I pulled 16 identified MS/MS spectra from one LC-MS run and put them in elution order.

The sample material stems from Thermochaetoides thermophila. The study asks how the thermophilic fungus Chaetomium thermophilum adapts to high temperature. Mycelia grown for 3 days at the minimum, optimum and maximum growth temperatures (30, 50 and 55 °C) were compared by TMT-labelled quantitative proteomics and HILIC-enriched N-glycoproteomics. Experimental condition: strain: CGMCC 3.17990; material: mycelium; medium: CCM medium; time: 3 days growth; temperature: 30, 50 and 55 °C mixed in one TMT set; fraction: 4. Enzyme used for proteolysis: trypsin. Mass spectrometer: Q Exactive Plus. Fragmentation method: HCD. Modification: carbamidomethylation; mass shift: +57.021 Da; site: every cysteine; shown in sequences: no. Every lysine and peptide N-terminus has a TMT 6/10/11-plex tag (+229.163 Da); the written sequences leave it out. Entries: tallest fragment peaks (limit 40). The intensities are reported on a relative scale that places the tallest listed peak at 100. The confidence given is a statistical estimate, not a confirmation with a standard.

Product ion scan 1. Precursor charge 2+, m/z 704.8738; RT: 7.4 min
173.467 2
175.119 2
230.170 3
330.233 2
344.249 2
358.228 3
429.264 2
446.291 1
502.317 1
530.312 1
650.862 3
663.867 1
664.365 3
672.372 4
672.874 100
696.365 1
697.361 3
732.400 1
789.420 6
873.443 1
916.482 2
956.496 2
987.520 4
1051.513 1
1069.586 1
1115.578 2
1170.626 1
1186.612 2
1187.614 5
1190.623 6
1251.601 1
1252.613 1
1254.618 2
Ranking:
1. QATM[Oxidation]SQQITR	good
Calculated mass: 1407.7343 Da | Taxon: Chaetomium thermophilum
Annotation:
mz,ion
175.119,y1+
230.170,whole tag
330.233,a1+
358.228,b1+
429.264,b2+
502.317,a3+
530.312,b3+
672.874,parent-CH4SO++
696.365,parent-NH3++
732.400,y6+
916.482,y8-CH4SO+
956.496,b7-CH4SO+
987.520,y9-CH4SO+
1051.513,y9+
1069.586,b8-CH4SO+
1115.578,b8-H2O+
1170.626,b9-CH4SO+

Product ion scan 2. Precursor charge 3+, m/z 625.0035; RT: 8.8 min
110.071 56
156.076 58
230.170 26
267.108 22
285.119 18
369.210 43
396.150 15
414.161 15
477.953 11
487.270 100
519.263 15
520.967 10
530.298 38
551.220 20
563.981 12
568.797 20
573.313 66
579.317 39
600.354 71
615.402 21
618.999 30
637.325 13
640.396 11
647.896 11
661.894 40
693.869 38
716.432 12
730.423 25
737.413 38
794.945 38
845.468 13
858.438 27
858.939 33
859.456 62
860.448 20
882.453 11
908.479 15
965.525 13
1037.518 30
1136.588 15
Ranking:
1. AADLHVEKHEEH	firm
Calculated mass: 1871.9896 Da | Taxon: Chaetomium thermophilum
Annotation:
mz,ion
110.071,imm. H
156.076,y1+
230.170,whole tag
267.108,y2-H2O+
285.119,y2+
369.210,b5++
396.150,y3-H2O+
414.161,y3+
487.270,b3+
519.263,y6++
551.220,y4+
568.797,y7++
600.354,b4+
618.999,parent-H2O+++
637.325,y8++
661.894,b8++
693.869,y9++
730.423,b9++
737.413,b5+
794.945,b10++
908.479,y5+
965.525,b7+
1037.518,y6+
1136.588,y7+

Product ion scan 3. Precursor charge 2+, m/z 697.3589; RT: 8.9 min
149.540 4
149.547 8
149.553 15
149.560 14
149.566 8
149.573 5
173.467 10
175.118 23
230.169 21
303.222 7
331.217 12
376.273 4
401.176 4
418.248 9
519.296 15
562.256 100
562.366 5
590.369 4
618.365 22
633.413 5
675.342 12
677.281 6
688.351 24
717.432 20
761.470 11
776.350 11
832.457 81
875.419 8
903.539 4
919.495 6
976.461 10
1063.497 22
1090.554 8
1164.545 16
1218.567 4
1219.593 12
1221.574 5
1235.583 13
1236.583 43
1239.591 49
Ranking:
1. TSTVVDSGNER	firm
Calculated mass: 1392.7048 Da | Taxon: Chaetomium thermophilum
Annotation:
mz,ion
175.118,y1+
230.169,whole tag
303.222,a1+
331.217,b1+
401.176,y3-NH3+
418.248,b2+
519.296,b3+
562.256,y5+
590.369,a4+
618.365,b4+
677.281,y6+
688.351,parent-H2O++
717.432,b5+
776.350,y7+
832.457,b6+
875.419,y8+
919.495,b7+
976.461,y9+
1063.497,y10+
1090.554,b9+
1219.593,b10+

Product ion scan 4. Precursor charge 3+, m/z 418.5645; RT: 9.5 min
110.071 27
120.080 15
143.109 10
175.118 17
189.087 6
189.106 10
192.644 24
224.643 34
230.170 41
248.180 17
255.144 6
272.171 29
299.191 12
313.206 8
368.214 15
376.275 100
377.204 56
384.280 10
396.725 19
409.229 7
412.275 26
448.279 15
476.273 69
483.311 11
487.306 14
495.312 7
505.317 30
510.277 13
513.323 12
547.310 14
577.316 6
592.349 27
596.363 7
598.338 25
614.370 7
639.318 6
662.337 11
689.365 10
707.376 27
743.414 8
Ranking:
1. M[Oxidation]VADSEK	firm
Calculated mass: 1252.6739 Da | Taxon: Chaetomium thermophilum
Annotation:
mz,ion
230.170,whole tag
376.275,y1+
377.204,b1+
412.275,b2-CH4SO+
448.279,a2+
476.273,b2+
483.311,b3-CH4SO+
487.306,y2-H2O+
505.317,y2+
547.310,b3+
592.349,y3+
598.338,b4-CH4SO+
662.337,b4+
689.365,y4-H2O+
707.376,y4+

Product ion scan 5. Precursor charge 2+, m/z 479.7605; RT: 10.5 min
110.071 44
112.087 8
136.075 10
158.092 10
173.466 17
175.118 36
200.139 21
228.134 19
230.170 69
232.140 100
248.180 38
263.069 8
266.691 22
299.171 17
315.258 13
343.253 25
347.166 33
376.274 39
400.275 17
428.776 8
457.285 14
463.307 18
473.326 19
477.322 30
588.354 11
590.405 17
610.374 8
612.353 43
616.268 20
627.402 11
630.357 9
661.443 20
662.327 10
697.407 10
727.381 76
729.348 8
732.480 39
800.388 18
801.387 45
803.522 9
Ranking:
1. LGPDDGR	good
Calculated mass: 957.5082 Da
Annotation:
mz,ion
112.087,imm. R-NH3
158.092,y1-NH3+
175.118,y1+
230.170,whole tag
232.140,y2+
315.258,a1+
343.253,b1+
347.166,y3+
400.275,b2+
612.353,b4+
616.268,y6+
727.381,b5+

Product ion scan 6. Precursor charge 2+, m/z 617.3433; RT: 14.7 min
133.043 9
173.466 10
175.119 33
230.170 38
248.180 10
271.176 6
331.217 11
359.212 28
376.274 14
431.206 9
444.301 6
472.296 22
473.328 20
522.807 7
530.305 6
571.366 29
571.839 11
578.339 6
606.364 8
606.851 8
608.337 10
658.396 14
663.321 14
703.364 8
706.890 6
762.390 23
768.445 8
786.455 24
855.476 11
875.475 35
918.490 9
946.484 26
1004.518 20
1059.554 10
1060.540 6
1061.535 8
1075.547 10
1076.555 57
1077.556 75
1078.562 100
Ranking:
1. EIVSQCIR	firm
Calculated mass: 1232.6750 Da | Taxon: Chaetomium thermophilum
Annotation:
mz,ion
133.043,imm. C(cam)
175.119,y1+
230.170,whole tag
271.176,y2-NH3+
331.217,a1+
359.212,b1+
431.206,y3-NH3+
444.301,a2+
472.296,b2+
571.366,b3+
608.337,parent-H2O++
658.396,b4+
663.321,y5+
762.390,y6+
768.445,b5-H2O+
786.455,b5+
875.475,y7+
918.490,a6+
946.484,b6+

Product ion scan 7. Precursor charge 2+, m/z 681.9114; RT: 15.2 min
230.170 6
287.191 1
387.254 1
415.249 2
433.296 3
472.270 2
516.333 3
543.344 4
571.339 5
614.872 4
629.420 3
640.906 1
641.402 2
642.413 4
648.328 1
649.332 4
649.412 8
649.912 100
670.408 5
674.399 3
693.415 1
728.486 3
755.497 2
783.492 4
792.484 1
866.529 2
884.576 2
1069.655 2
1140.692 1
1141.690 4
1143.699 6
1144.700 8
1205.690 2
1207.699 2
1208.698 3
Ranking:
1. GQGVVLM[Oxidation]GK	good
Calculated mass: 1361.8107 Da | Taxon: Chaetomium thermophilum
Annotation:
mz,ion
230.170,whole tag
287.191,b1+
387.254,a2+
415.249,b2+
433.296,y2+
472.270,b3+
516.333,y3-CH4SO+
543.344,a4+
571.339,b4+
629.420,y4-CH4SO+
642.413,a5+
649.912,parent-CH4SO++
670.408,b5+
693.415,y4+
728.486,y5-CH4SO+
755.497,a6+
783.492,b6+
792.484,y5+
866.529,b7-CH4SO+
884.576,y7-CH4SO+

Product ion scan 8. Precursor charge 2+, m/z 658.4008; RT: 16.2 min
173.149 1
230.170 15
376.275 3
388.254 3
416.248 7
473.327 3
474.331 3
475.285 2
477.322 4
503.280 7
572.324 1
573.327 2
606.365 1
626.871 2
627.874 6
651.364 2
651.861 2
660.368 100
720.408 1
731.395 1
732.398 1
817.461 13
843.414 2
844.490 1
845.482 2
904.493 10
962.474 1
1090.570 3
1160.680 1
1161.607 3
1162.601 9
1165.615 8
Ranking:
1. VGADSALPK	good
Calculated mass: 1314.7913 Da | Taxon: Chaetomium thermophilum
Annotation:
mz,ion
230.170,whole tag
376.275,y1+
473.327,y2+
572.324,b4+

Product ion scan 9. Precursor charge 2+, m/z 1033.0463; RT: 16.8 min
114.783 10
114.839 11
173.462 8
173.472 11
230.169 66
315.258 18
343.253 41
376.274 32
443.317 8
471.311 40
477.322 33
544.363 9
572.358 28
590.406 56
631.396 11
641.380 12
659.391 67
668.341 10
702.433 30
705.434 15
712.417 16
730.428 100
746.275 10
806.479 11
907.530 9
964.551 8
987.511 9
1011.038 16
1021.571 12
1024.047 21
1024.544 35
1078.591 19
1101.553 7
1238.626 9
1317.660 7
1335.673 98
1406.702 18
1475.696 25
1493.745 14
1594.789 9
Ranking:
1. LQTSAPCGGGTTDITK	good
Calculated mass: 2064.0927 Da | Taxon: Chaetomium thermophilum
Annotation:
mz,ion
230.169,whole tag
315.258,a1+
343.253,b1+
376.274,y1+
443.317,a2+
471.311,b2+
477.322,y2+
544.363,a3+
572.358,b3+
590.406,y3+
631.396,a4+
641.380,b4-H2O+
659.391,b4+
668.341,y11++
702.433,a5+
705.434,y4+
712.417,b5-H2O+
730.428,b5+
806.479,y5+
907.530,y6+
964.551,y7+
987.511,b7+
1021.571,y8+
1024.047,parent-H2O++
1024.544,parent-NH3++
1078.591,y9+
1101.553,b9+
1238.626,y10+
1317.660,y11-H2O+
1335.673,y11+
1406.702,y12+
1475.696,b13+
1493.745,y13+
1594.789,y14+

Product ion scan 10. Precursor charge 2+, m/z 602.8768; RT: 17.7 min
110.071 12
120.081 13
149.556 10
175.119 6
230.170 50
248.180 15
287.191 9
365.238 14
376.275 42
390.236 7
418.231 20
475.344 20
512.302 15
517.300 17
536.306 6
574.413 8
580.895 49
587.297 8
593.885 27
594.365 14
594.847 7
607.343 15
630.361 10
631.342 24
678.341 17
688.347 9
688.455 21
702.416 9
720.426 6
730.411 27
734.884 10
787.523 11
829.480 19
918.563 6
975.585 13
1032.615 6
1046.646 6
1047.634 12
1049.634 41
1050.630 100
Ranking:
1. GMVNVVK	firm
Calculated mass: 1203.7415 Da | Taxon: Chaetomium thermophilum
Annotation:
mz,ion
230.170,whole tag
287.191,b1+
376.275,y1+
390.236,a2+
418.231,b2+
475.344,y2+
517.300,b3+
574.413,y3+
594.365,parent-NH3++
631.342,b4+
688.455,y4+
702.416,a5+
730.411,b5+
787.523,y5+
829.480,b6+
918.563,y6+

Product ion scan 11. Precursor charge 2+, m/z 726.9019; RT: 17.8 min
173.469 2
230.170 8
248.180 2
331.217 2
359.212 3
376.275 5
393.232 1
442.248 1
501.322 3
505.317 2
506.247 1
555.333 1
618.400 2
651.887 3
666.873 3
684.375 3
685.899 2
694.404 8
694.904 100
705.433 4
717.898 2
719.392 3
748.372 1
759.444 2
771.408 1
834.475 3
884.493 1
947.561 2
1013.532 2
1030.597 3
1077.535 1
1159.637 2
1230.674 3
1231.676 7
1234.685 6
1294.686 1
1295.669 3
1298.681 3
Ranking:
1. EM[Oxidation]IESLEK	good
Calculated mass: 1451.7947 Da | Taxon: Chaetomium thermophilum
Annotation:
mz,ion
230.170,whole tag
331.217,a1+
359.212,b1+
376.275,y1+
442.248,b2-CH4SO+
505.317,y2+
506.247,b2+
555.333,b3-CH4SO+
618.400,y3+
684.375,b4-CH4SO+
694.904,parent-CH4SO++
705.433,y4+
717.898,parent-H2O++
748.372,b4+
771.408,b5-CH4SO+
834.475,y5+
884.493,b6-CH4SO+
947.561,y6+
1013.532,b7-CH4SO+
1030.597,y7-CH4SO+
1077.535,b7+

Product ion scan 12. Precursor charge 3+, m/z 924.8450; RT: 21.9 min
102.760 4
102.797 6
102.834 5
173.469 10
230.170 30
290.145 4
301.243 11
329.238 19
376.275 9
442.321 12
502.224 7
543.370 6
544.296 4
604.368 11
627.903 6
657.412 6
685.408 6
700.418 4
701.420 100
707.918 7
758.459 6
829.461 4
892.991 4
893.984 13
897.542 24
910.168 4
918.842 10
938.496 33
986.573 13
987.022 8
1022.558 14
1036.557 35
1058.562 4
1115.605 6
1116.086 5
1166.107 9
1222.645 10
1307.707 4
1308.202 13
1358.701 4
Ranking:
1. VITNTLDENECKPVPPMK	firm
Calculated mass: 2771.5170 Da | Taxon: Chaetomium thermophilum
Annotation:
mz,ion
230.170,whole tag
301.243,a1+
329.238,b1+
376.275,y1+
442.321,b2+
543.370,b3+
604.368,y3+
627.903,y7++
657.412,b4+
701.420,y4+
707.918,y8++
758.459,b5+
829.461,y10++
893.984,y11++
897.542,y6+
918.842,parent-H2O+++
938.496,b12++
986.573,b7+
987.022,b13++
1036.557,b14++
1058.562,y14++
1115.605,b8+
1166.107,y16++
1222.645,y17++
1358.701,b10+

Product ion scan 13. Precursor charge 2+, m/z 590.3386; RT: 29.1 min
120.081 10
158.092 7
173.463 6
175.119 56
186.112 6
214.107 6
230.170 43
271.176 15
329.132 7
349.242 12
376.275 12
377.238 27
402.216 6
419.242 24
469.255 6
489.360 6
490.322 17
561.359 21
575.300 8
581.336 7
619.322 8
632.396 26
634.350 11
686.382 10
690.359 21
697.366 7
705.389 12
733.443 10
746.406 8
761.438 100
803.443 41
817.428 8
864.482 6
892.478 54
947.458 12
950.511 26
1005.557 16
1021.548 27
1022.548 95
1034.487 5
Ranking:
1. FLAAEMLR	firm
Calculated mass: 1178.6685 Da | Taxon: Chaetomium thermophilum
Annotation:
mz,ion
120.081,imm. F
158.092,y1-NH3+
175.119,y1+
230.170,whole tag
271.176,y2-NH3+
349.242,a1+
377.238,b1+
402.216,y3-NH3+
419.242,y3+
490.322,b2+
561.359,b3+
581.336,parent-H2O++
619.322,y5+
632.396,b4+
690.359,y6+
733.443,a5+
761.438,b5+
803.443,y7+
864.482,a6+
892.478,b6+
1005.557,b7+

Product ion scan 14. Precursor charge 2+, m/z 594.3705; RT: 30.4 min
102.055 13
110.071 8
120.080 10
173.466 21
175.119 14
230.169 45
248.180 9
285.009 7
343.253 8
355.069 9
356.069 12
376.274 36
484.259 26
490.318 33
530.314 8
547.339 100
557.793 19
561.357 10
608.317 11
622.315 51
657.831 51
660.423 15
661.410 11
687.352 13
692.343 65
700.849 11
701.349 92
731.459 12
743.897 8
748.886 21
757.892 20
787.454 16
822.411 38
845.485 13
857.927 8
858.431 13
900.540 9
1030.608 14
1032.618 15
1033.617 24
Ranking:
1. LFAPEILR	good
Calculated mass: 1186.7277 Da | Taxon: Chaetomium thermophilum
Annotation:
mz,ion
102.055,imm. E
120.080,imm. F
175.119,y1+
230.169,whole tag
343.253,b1+
490.318,b2+
561.357,b3+
787.454,b5+
845.485,y7+
900.540,b6+

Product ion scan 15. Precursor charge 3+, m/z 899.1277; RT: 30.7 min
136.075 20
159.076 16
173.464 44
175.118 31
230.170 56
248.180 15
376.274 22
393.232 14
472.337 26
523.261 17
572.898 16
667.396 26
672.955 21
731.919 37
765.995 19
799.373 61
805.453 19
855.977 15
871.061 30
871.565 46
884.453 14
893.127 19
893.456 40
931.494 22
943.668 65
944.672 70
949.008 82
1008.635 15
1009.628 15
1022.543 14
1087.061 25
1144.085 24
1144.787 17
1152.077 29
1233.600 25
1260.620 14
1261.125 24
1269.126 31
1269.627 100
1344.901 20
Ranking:
1. YGGLLNKEEFTADFENYAR	firm
Calculated mass: 2694.3695 Da | Taxon: Chaetomium thermophilum
Annotation:
mz,ion
136.075,imm. Y
175.118,y1+
230.170,whole tag
393.232,b1+
523.261,y4+
667.396,b8++
731.919,b9++
799.373,y6+
805.453,b10++
855.977,b11++
893.127,parent-H2O+++
893.456,parent-NH3+++
949.008,b13++
1022.543,b14++
1087.061,b15++
1144.085,b16++
1152.077,y18++
1261.125,b18++

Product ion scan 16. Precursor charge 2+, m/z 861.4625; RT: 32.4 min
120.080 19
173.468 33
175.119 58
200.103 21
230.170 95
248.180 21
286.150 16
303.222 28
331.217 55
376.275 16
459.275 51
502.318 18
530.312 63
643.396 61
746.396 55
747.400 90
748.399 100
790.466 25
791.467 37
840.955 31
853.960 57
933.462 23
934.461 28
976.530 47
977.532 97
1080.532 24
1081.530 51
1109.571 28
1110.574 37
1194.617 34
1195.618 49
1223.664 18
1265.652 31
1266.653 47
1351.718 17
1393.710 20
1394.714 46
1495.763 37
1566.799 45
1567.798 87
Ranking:
1. TQALFADMLGAAQR	firm
Calculated mass: 1720.9133 Da | Taxon: Chaetomium thermophilum
Annotation:
mz,ion
120.080,imm. F
175.119,y1+
200.103,int GAA
230.170,whole tag
286.150,y2-NH3+
303.222,a1+
331.217,b1+
459.275,b2+
502.318,a3+
530.312,b3+
643.396,b4+
746.396,y7+
790.466,b5+
976.530,b7+